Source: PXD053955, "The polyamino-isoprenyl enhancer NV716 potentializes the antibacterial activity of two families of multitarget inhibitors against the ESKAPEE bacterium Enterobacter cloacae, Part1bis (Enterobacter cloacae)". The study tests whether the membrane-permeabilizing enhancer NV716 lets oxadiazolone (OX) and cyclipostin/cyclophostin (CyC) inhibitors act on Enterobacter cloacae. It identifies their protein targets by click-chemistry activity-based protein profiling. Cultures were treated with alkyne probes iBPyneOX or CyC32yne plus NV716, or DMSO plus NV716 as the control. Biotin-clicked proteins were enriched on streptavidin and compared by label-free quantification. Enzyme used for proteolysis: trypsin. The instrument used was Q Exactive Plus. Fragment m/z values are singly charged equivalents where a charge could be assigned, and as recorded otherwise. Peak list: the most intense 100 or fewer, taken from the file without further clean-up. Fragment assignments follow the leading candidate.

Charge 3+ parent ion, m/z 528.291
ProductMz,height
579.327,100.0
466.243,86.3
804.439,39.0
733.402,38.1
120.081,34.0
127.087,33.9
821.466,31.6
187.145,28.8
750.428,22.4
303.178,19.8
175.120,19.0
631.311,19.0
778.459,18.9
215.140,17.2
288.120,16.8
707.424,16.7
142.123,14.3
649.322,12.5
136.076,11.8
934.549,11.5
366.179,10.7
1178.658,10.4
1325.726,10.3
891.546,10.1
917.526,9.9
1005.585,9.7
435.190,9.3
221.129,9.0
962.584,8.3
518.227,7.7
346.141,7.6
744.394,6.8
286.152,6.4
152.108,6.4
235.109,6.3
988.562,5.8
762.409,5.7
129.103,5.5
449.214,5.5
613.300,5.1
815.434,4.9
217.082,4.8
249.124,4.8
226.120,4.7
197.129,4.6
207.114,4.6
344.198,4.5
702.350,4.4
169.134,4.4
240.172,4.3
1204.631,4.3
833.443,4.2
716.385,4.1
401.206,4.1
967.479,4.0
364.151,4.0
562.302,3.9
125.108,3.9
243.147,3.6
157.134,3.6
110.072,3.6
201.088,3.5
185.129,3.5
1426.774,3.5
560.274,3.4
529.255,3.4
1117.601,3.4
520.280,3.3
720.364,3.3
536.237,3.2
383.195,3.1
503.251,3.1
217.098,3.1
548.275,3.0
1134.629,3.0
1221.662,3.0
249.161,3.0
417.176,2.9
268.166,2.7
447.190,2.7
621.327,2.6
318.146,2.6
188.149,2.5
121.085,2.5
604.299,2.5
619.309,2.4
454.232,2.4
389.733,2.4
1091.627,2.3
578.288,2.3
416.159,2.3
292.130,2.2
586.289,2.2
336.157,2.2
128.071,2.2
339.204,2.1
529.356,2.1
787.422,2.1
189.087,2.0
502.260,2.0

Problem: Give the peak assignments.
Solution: imm. F = 120.08; imm. F isotope = 121.09; imm. Y = 136.08; internal-AL-CO = 157.13; y1 = 175.12; internal-AL = 185.13; a2 = 187.15; a2 isotope = 188.15; internal-SE-CO = 189.09; b2-H2O = 197.13; internal-EA = 201.09; internal-FS-CO = 207.11; b2 = 215.14; internal-SE = 217.08; internal-FS-H2O = 217.10; internal-TF-CO = 221.13; internal-FS = 235.11; internal-AK[Carbamyl] = 243.15; internal-TF = 249.12; y2-NH3 = 286.15; internal-SEA = 288.12; internal-YQ = 292.13; y2 = 303.18; internal-TFS-H2O = 318.15; internal-TFS = 336.16; b3-H2O = 344.20; internal-FSE-H2O = 346.14; internal-FSE = 364.15; internal-SEAL = 401.21; internal-FSEA = 435.19; y3-NH3 = 449.21; y3 = 466.24; b5-H2O = 560.27; y4-NH3 = 562.30; b5 = 578.29; y4 = 579.33; a6 = 621.33; b6-H2O = 631.31; b6 = 649.32; y5-NH3 = 733.40; b7-H2O = 744.39; y5 = 750.43; b7 = 762.41; y6-NH3 = 804.44; b8-H2O = 815.43; y6 = 821.47; b8 = 833.44; y7-NH3 = 917.53; y7 = 934.55; y8-NH3 = 988.56; y8 = 1005.59; y9-NH3 = 1117.60; y9 = 1134.63; y10-NH3 = 1204.63; y10 = 1221.66

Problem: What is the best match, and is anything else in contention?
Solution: LTFSEALAK[Carbamyl]LYQR (confidence 0.90)

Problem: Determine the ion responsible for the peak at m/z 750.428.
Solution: m/z 750.428 is due to y5, that is, the last 5 residues (KLYQR), charge 1+.

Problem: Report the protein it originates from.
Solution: Chromosome partition protein MukB (mukB, A0A2T4Y0A0), residues 1306 to 1318 (shared; other genes: 1).

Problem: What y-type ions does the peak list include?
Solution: y1, y2, y3, y4, y5, y6, y7, y8, y9 and y10.

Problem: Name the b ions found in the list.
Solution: b2, b5, b6, b7 and b8.